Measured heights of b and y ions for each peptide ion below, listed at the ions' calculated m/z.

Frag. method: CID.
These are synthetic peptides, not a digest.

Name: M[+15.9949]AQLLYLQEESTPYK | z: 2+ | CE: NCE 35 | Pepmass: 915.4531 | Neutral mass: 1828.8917
M/Z | Intensity | label
---: | ---: | ---:
310.176 | 3 | y2
347.138 | 9 | b3
407.229 | 31 | y3
427.201 | 1 | y7^2
460.222 | 12 | b4
491.230 | 1 | y8^2
508.277 | 18 | y4
573.307 | 23 | b5
595.309 | 11 | y5
629.304 | 1 | y10^2
724.351 | 11 | y6
736.370 | 25 | b6
742.388 | 1 | y12^2
806.417 | 7 | y13^2
841.935 | 3 | y14^2
849.454 | 23 | b7
853.394 | 23 | y7
977.512 | 12 | b8
981.452 | 42 | y8
1094.536 | 61 | y9
1106.555 | 11 | b9
1235.598 | 16 | b10
1257.600 | 100 | y10
1322.630 | 21 | b11
1370.684 | 37 | y11
1423.677 | 15 | b12
1483.768 | 17 | y12
1520.730 | 1 | b13
1611.826 | 4 | y13
1682.864 | 1 | y14
1683.793 | 4 | b14
$$$$

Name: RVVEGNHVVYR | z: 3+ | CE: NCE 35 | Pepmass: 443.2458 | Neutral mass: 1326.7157
M/Z | Intensity | label
---: | ---: | ---:
175.119 | 7 | y1
219.129 | 1 | y3^2
256.177 | 1 | b2
271.158 | 4 | b5^2
328.180 | 1 | b6^2
337.193 | 9 | y5^2
338.182 | 5 | y2
355.245 | 3 | b3
394.214 | 1 | y6^2
396.709 | 26 | b7^2
422.725 | 15 | y7^2
437.251 | 100 | y3
446.243 | 1 | b8^2
484.288 | 10 | b4
487.246 | 4 | y8^2
495.778 | 4 | b9^2
536.319 | 18 | y4
541.309 | 4 | b5
577.309 | 5 | b10^2
586.315 | 4 | y10^2
655.352 | 12 | b6
673.378 | 1 | y5
787.421 | 2 | y6
792.411 | 3 | b7
844.442 | 1 | y7
973.485 | 1 | y8
990.548 | 1 | b9
1072.553 | 1 | y9
1171.622 | 1 | y10
$$$$

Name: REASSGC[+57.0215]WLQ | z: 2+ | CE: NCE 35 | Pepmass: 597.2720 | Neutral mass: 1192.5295
M/Z | Intensity | label
---: | ---: | ---:
260.160 | 14 | y2
266.130 | 1 | b5^2
286.151 | 4 | b2
357.188 | 6 | b3
444.220 | 8 | b4
446.240 | 10 | y3
467.695 | 17 | b8^2
524.237 | 65 | b9^2
531.252 | 25 | b5
588.274 | 68 | b6
606.270 | 2 | y4
663.292 | 9 | y5
748.304 | 19 | b7
750.324 | 6 | y6
837.356 | 4 | y7
908.393 | 5 | y8
934.384 | 46 | b8
1037.436 | 1 | y9
1047.468 | 100 | b9
$$$$

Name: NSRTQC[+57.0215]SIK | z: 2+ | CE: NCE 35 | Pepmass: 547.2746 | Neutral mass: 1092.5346
M/Z | Intensity | label
---: | ---: | ---:
202.082 | 3 | b2
230.119 | 5 | b4^2
254.133 | 1 | y4^2
260.197 | 13 | y2
294.148 | 8 | b5^2
318.163 | 2 | y5^2
347.229 | 14 | y3
358.183 | 10 | b3
368.687 | 4 | y6^2
374.164 | 5 | b6^2
417.680 | 14 | b7^2
446.737 | 13 | y7^2
459.231 | 4 | b4
474.222 | 14 | b8^2
490.253 | 27 | y8^2
507.260 | 23 | y4
587.290 | 16 | b5
635.318 | 6 | y5
736.366 | 21 | y6
747.320 | 24 | b6
834.352 | 42 | b7
892.467 | 7 | y7
947.436 | 100 | b8
979.499 | 1 | y8
$$$$

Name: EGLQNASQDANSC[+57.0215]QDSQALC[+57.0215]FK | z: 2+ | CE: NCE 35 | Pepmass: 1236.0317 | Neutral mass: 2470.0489
M/Z | Intensity | label
---: | ---: | ---:
428.214 | 2 | b4
454.212 | 52 | y3
542.257 | 3 | b5
567.296 | 32 | y4
613.294 | 8 | b6
638.333 | 46 | y5
700.326 | 4 | b7
729.311 | 1 | y12^2
764.830 | 1 | y13^2
766.392 | 13 | y6
822.343 | 1 | y14^2
828.385 | 10 | b8
853.424 | 65 | y7
886.372 | 3 | y15^2
929.888 | 4 | y16^2
943.412 | 20 | b9
965.407 | 4 | y17^2
968.451 | 43 | y8
1014.449 | 14 | b10
1022.428 | 18 | y18^2
1086.458 | 19 | y19^2
1096.509 | 29 | y9
1128.492 | 22 | b11
1143.000 | 10 | y20^2
1171.510 | 8 | y21^2
1215.524 | 11 | b12
1256.540 | 54 | y10
1343.572 | 100 | y11
1375.554 | 6 | b13
1457.615 | 96 | y12
1503.613 | 7 | b14
1528.652 | 76 | y13
1618.640 | 24 | b15
1643.679 | 95 | y14
1705.672 | 4 | b16
1771.737 | 33 | y15
1833.730 | 12 | b17
1858.769 | 79 | y16
1904.768 | 12 | b18
1929.807 | 27 | y17
$$$$

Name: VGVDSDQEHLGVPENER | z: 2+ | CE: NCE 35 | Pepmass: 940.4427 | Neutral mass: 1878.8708
M/Z | Intensity | label
---: | ---: | ---:
304.162 | 1 | y2
371.193 | 1 | b4
418.204 | 5 | y3
457.241 | 1 | y8^2
458.225 | 1 | b5
484.209 | 1 | b9^2
525.770 | 1 | y9^2
540.751 | 1 | b10^2
547.247 | 1 | y4
569.262 | 1 | b11^2
573.251 | 2 | b6
590.291 | 1 | y10^2
644.300 | 100 | y5
654.321 | 3 | y11^2
667.323 | 1 | b13^2
701.310 | 1 | b7
711.834 | 1 | y12^2
743.368 | 6 | y6
755.350 | 12 | y13^2
800.390 | 40 | y7
812.864 | 4 | y14^2
830.353 | 2 | b8
853.387 | 1 | b16^2
862.398 | 3 | y15^2
890.908 | 3 | y16^2
913.474 | 16 | y8
967.412 | 12 | b9
1050.533 | 14 | y9
1080.496 | 26 | b10
1137.517 | 11 | b11
1179.575 | 5 | y10
1236.585 | 71 | b12
1307.634 | 7 | y11
1333.638 | 1 | b13
1422.661 | 1 | y12
1462.681 | 2 | b14
1509.693 | 1 | y13
1576.724 | 1 | b15
1624.720 | 1 | y14
1705.766 | 2 | b16
1723.788 | 1 | y15
1780.810 | 1 | y16
$$$$

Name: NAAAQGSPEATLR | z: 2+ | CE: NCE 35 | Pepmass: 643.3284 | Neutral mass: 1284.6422
M/Z | Intensity | label
---: | ---: | ---:
186.087 | 6 | b2
257.124 | 26 | b3
288.203 | 4 | y2
328.162 | 30 | b4
343.695 | 1 | y6^2
387.211 | 1 | y7^2
389.251 | 8 | y3
456.220 | 23 | b5
460.288 | 6 | y4
479.751 | 5 | y9^2
513.242 | 10 | b6
515.270 | 8 | y10^2
550.788 | 21 | y11^2
586.307 | 4 | y12^2
589.330 | 1 | y5
600.274 | 22 | b7
686.383 | 72 | y6
697.326 | 1 | b8
773.415 | 25 | y7
826.369 | 3 | b9
830.437 | 100 | y8
897.406 | 4 | b10
958.495 | 60 | y9
998.454 | 4 | b11
1029.532 | 46 | y10
1100.569 | 10 | y11
1111.538 | 4 | b12
$$$$